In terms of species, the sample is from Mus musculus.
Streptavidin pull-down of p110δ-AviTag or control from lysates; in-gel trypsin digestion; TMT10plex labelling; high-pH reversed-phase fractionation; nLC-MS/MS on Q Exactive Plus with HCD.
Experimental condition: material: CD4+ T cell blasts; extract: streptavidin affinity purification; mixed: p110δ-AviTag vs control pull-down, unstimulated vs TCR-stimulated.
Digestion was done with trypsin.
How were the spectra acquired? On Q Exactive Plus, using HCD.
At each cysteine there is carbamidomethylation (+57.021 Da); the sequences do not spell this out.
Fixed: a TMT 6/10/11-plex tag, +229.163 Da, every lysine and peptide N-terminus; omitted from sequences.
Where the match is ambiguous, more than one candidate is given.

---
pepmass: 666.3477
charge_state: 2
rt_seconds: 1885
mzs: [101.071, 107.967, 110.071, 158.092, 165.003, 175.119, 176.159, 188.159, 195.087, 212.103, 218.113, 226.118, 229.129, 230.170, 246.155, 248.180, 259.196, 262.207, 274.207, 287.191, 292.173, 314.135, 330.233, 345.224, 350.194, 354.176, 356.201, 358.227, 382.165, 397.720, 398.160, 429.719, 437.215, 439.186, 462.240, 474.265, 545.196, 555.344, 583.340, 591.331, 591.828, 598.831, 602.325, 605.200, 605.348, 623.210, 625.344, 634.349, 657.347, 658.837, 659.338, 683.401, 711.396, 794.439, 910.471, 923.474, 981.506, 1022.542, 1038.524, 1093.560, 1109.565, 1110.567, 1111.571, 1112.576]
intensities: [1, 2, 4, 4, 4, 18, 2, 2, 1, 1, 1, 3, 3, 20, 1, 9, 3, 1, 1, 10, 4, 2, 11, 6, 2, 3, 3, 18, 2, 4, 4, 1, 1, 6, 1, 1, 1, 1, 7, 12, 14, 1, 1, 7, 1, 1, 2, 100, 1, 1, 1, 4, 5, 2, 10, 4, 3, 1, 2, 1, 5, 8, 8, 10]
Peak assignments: 175.119 (y1+ +R) | 246.155 (y2+ +A) | 345.224 (y3+ +V) | 474.265 (y4+ +E) | 287.191 (b1+ +G) | 358.227 (b2+ +A) | 583.340 (b4+ +PQ) | 711.396 (b5+ +Q) | 158.092 (y1-NH3+) | 229.129 (y2-NH3+) | 910.471 (y8-CH4SO+) | 981.506 (y9-CH4SO+) | 794.439 (b6-CH4SO+) | 923.474 (b7-CH4SO+) | 1022.542 (b8-CH4SO+) | 259.196 (a1+) | 330.233 (a2+) | 555.344 (a4+) | 683.401 (a5+) | 634.349 (p-CH4SO++) | 657.347 (p-H2O++) | 354.176 (internal-PQQ) | 101.071 (imm. Q) | 230.170 (intact tag)
Possible identities:
1. GAPQQM[+15.9949]EVAR (99%)
Modified residues: oxidation on M6
Elemental formula: C52[13C]4H95N16[15N]O18S
Calculated mass: 1330.6866 Da
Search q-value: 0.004
Protein: Far upstream element (FUSE) binding protein 3 (Fubp3, Q3TIX6)
Organism: Mus musculus
Precursor neutral mass: 1330.681 Da